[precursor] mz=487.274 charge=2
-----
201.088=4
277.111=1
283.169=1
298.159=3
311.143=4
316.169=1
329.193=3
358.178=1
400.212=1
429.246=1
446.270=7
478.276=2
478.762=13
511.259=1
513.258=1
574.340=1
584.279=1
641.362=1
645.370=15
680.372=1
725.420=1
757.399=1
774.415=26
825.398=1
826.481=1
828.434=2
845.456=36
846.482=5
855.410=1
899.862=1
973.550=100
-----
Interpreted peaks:
- y4, 446.270
- y5 +Q, 574.340
- y6 +A, 645.370
- y7 +E, 774.415
- y8 +A, 845.456
- b4, 400.212
- b6 +QL, 641.362
- y4-NH3, 429.246
- y7-NH3, 757.399
- y8-NH3, 828.434
- b5-NH3, 511.259
- p-H2O 2+, 478.276
- p-NH3 2+, 478.762
- p, 973.550
- internal AE, 201.088
Suggested sequence: KAEAQLASR (prob. 99%)
Intensity explained: 88%; Cleavages seen: 6 of 8; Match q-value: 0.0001; Source protein: Aspartate aminotransferase (got2.S, A0A1L8GFD3); Position in protein: 79-87; Order taken from the database: A7-R9

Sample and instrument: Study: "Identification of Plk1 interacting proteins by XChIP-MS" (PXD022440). The sample derives from Xenopus laevis. Sample details: material: chromatin immunoprecipitate from sperm nuclei replicated in egg extract; extract: formaldehyde cross-linked chromatin immunoprecipitation, in-gel tryptic digest. Proteins were proteolysed with trypsin. Acquisition was done on TripleTOF 4600.